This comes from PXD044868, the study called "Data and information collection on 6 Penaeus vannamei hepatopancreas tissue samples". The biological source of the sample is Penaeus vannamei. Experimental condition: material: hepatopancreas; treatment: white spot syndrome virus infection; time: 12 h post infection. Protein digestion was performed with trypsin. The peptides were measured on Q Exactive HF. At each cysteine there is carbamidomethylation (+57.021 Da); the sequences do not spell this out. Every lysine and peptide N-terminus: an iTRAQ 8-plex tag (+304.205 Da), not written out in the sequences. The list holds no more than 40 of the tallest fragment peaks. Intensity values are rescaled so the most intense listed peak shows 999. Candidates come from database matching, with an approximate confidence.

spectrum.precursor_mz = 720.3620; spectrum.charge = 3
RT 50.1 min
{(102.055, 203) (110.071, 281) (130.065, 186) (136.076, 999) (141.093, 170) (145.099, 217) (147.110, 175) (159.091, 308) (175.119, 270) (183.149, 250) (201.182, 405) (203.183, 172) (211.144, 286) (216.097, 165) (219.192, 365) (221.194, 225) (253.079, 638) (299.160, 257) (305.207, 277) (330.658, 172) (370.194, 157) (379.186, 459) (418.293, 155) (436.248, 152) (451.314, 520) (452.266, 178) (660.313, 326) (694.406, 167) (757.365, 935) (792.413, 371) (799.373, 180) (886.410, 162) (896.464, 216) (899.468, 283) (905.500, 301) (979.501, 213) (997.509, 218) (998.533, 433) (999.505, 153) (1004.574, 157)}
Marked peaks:
175.12: y1
660.31: y5
330.66: y5^2+
757.37: y6
379.19: y6^2+
886.41: y7
694.41: b3
896.46: b5
997.51: b6
979.50: b6-H2O
102.06: immonium E
136.08: immonium Y
Rank 1: FLESDTYLEPPEVCR
ID confidence: 0.98
Chemical formula: C89[13C]7H147N22[15N]O31S
Monoisotopic mass: 2158.0559 Da
Precursor error: +3.8 ppm
Intensity explained: 37%
Backbone bonds with an ion: 7 of 14
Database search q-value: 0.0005
Source protein: Fibronectin type-III domain-containing protein (C7M84_009145, A0A3R7PHX2)
Observed mass: 2158.064 Da
Specificity: one end was not made by the enzyme
Residues whose order the peaks leave open: F1-E3, S4-D5, Y7-L8, P11-C14